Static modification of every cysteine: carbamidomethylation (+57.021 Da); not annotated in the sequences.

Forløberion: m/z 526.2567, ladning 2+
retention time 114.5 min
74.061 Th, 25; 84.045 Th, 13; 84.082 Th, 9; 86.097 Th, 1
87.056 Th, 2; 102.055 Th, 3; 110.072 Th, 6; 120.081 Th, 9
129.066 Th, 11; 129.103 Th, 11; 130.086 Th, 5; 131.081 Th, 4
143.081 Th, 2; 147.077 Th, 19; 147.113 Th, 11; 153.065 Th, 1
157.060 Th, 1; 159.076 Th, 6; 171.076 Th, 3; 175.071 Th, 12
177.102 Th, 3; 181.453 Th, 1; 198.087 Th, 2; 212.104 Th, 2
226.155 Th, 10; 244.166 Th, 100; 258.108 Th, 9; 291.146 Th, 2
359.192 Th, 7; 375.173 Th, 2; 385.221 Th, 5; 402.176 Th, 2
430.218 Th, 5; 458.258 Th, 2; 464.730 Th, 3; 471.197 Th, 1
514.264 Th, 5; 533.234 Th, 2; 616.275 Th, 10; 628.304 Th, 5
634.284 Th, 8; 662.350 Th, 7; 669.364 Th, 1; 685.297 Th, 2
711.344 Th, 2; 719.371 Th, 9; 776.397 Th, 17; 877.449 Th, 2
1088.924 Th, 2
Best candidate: unassigned

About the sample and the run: The sample: organism: Helicobacter pylori. Digest: trypsin.